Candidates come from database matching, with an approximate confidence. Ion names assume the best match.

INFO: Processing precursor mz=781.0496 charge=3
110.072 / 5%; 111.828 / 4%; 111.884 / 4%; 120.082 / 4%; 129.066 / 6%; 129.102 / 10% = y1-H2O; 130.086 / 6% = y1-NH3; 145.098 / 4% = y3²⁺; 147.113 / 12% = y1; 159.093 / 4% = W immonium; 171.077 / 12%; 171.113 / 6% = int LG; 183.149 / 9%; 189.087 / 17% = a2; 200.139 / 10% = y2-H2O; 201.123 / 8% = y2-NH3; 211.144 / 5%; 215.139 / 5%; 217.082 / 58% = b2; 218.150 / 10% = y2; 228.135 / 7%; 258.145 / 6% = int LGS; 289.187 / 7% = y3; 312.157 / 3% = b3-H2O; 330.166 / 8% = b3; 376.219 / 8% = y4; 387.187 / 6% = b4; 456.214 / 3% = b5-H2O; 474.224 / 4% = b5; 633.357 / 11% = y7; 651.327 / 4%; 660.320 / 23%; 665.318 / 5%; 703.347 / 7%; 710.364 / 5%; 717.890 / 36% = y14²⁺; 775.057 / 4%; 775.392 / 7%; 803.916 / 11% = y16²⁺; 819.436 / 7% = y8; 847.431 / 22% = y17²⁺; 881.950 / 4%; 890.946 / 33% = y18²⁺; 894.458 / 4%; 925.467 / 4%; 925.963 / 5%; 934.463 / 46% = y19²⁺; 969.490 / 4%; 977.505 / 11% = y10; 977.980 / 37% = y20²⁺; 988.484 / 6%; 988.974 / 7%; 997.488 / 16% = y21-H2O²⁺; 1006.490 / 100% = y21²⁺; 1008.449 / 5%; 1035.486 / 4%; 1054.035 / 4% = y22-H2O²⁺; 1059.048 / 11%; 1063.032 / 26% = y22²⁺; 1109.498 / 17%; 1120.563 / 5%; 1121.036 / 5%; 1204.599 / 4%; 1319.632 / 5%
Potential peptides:
1. TDLGSSSSGDTRSLGTWGSLSAAK	near certain
Modified residues: none
Elemental formula: C96H157N29O39
Calculated mass: 2340.1193 Da
Cleavages seen: 15 of 23
Protein's organism: Mus musculus
Observed mass: 2340.127 Da
Order not shown by the fragments: T1-D2, G9-D10, T11-L14, G15-T16, G18-L20

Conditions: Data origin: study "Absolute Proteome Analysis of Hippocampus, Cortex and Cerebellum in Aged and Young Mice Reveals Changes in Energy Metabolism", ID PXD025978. Organism of origin: Mus musculus. For digestion, trypsin was used. The peptide ions were fragmented by HCD; the mass spectrometer was Q Exactive HF.